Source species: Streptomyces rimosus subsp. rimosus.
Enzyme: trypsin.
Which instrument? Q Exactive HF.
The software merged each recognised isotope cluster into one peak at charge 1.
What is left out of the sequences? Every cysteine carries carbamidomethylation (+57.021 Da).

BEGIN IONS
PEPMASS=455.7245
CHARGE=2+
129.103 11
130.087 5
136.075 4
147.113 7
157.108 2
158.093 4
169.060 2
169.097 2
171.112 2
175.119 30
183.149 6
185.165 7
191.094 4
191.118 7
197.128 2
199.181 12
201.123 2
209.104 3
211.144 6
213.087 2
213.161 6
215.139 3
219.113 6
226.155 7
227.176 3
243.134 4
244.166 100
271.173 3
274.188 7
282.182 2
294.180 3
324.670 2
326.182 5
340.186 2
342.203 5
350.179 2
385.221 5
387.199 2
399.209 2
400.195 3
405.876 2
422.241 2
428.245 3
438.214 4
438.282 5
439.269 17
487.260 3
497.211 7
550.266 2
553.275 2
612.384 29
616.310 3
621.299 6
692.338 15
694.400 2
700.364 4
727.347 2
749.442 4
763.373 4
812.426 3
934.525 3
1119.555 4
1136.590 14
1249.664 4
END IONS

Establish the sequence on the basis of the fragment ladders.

The precursor is at m/z 455.7245, its charge is 2+, and its neutral mass is 909.434 Da.

The y-ion series, read from the C-terminus, with a start of 19.018 (water plus a proton):
y1 175.119: +156.101 = R
y3 387.199: +212.080 = maybe D + P; order not shown
y4 550.266: +163.067 = Y
y6 692.338: +142.072 = a gap consistent with A + A
y7 763.373: +71.035 = A
From the last y ion up to MH+: 147.07 = F

The b series is read from the N-terminus and starts from a proton (1.007):
b2 219.113: +218.106 = maybe A + F; order not shown
b? 621.299: +402.186 = a gap of unknown composition
End of the b ladder to MH+ - H2O: 271.13 = maybe D + R; order not shown

The complement of y 387.199 lies 97.05 from b 621.299: P
The complement of y 175.119 lies 115.03 from b 621.299: D

Partial sequence: FA[142.072 Da]YPDR.

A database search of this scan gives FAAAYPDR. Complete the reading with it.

AA weighs 142.074, for the gap of 142.072.
The whole peptide comes to 909.434 Da, against 909.434 measured.

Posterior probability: 99%
Fragment assignments: 136.075 -> imm(Y), 157.108 -> y1-H2O, 158.093 -> y1-NH3, 175.119 -> y1, 191.118 -> a2, 219.113 -> b2, 387.199 -> y3, 550.266 -> y4, 621.299 -> b6, 692.338 -> y6, 763.373 -> y7